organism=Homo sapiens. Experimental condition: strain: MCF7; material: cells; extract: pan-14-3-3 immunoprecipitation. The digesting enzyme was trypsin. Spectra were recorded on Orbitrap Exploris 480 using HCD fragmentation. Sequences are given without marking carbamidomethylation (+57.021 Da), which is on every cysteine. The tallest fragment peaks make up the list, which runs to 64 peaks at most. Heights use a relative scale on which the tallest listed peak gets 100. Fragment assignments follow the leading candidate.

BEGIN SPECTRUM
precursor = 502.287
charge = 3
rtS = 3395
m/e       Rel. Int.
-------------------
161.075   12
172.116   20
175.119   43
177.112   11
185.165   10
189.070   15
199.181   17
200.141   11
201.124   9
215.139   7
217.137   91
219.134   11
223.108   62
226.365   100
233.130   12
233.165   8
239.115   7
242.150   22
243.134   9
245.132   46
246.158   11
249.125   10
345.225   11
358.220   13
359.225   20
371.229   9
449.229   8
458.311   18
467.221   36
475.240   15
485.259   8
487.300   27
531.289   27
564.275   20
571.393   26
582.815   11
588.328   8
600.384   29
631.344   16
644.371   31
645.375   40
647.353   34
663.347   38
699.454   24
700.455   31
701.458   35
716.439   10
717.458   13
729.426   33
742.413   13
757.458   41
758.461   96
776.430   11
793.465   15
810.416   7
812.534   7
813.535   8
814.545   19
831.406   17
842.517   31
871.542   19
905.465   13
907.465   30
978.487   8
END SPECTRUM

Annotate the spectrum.
ion	m/z
y1	175.119
b2	239.115
y2	246.158
b4	467.221
y4	487.300
b5	564.275
y5	600.384
b6	663.347
y6	729.426
b7	776.430
y7	842.517
b8	905.465

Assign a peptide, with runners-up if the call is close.
HTLDPVLELQLAR (prob. 99%)
Looks chimeric with: GMIQLIVAR [z=2] - b2 189.070, y3 345.225, y4 458.311, y5 571.393, y6 699.454, y7 812.534